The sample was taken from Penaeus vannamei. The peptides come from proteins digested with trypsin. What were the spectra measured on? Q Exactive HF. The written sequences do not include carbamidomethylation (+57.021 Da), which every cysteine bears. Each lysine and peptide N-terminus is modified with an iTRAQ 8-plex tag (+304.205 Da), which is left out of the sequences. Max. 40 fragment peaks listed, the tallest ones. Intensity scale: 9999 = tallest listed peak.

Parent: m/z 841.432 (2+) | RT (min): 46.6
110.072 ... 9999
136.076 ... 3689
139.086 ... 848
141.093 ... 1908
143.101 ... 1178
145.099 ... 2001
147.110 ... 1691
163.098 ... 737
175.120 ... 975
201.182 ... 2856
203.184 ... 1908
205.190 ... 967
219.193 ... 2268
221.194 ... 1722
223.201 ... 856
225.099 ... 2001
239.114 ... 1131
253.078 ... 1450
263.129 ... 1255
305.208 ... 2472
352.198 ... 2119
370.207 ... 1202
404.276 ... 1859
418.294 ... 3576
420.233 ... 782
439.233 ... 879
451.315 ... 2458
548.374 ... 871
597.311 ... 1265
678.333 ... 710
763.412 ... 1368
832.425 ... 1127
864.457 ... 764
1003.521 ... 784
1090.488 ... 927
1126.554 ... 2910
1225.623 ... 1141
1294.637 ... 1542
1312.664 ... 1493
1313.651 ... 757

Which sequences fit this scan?
ITEDTFDVSHTL, 99%

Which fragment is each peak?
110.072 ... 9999 [Imm-H]
136.076 ... 3689 [?]
139.086 ... 848 [?]
141.093 ... 1908 [?]
143.101 ... 1178 [?]
145.099 ... 2001 [?]
147.110 ... 1691 [?]
163.098 ... 737 [?]
175.120 ... 975 [?]
201.182 ... 2856 [?]
203.184 ... 1908 [?]
205.190 ... 967 [?]
219.193 ... 2268 [?]
221.194 ... 1722 [?]
223.201 ... 856 [?]
225.099 ... 2001 [?]
239.114 ... 1131 [?]
253.078 ... 1450 [?]
263.129 ... 1255 [?]
305.208 ... 2472 [?]
352.198 ... 2119 [y3-H2O]
370.207 ... 1202 [y3]
404.276 ... 1859 [?]
418.294 ... 3576 [b1]
420.233 ... 782 [?]
439.233 ... 879 [y4-H2O]
451.315 ... 2458 [?]
548.374 ... 871 [?]
597.311 ... 1265 [?]
678.333 ... 710 [?]
763.412 ... 1368 [b4]
832.425 ... 1127 [parent-H2O++]
864.457 ... 764 [b5]
1003.521 ... 784 [?]
1090.488 ... 927 [?]
1126.554 ... 2910 [b7]
1225.623 ... 1141 [b8]
1294.637 ... 1542 [b9-H2O]
1312.664 ... 1493 [b9]
1313.651 ... 757 [?]

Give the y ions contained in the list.
y3.

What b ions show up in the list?
b1, b4, b5, b7, b8 and b9.

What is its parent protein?
Uncharacterized protein (C7M84_001278, A0A423TU55), residues 92 to 103.